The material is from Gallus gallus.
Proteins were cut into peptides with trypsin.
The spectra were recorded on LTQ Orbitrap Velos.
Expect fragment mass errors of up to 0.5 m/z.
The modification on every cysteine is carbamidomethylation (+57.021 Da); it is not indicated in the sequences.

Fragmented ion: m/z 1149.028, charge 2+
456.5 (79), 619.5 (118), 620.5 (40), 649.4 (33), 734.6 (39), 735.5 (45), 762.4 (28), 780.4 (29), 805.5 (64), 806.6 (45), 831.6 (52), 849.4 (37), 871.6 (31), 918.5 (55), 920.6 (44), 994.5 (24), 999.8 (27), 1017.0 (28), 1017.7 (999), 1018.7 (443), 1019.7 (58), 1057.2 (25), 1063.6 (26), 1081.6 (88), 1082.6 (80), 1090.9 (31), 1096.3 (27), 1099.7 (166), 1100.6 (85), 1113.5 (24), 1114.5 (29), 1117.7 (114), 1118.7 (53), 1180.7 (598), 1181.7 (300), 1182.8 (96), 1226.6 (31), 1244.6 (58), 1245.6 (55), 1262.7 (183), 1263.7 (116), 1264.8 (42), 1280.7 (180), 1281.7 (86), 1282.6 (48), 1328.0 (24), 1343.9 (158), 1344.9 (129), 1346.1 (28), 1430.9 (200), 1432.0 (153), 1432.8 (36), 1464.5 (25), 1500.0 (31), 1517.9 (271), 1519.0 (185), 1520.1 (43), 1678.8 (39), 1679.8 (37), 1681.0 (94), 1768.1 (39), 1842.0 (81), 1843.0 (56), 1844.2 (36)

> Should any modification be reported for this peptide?
Negative.

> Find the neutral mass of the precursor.
By the relation M = (m/z − 1.00728) × 2, M is 2296.041 Da.

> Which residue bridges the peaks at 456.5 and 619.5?
Measured gap 163.0 versus residue mass 163.1: a match to tyrosine (Y).

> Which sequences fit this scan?
1) IATDESYSSYYPDADYPLVK | 99%

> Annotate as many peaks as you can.
456.5: y4 | 619.5: y5 | 620.5: y5 isotope | 734.6: y6 | 762.4: b7-H2O | 780.4: b7 | 805.5: y7 | 849.4: b8-H2O | 920.6: y8 | 999.8: y9-H2O | 1017.7: y9 | 1018.7: y9 isotope | 1057.2: y18++ | 1099.7: b10-H2O | 1100.6: b10-H2O isotope | 1117.7: b10 | 1118.7: b10 isotope | 1180.7: y10 | 1181.7: y10 isotope | 1262.7: b11-H2O | 1263.7: b11-H2O isotope | 1280.7: b11 | 1281.7: b11 isotope | 1343.9: y11 | 1344.9: y11 isotope | 1430.9: y12 | 1432.0: y12 isotope | 1500.0: y13-H2O | 1517.9: y13 | 1519.0: y13 isotope | 1678.8: b15 | 1679.8: b15 isotope | 1681.0: y14 | 1768.1: y15 | 1842.0: b16 | 1843.0: b16 isotope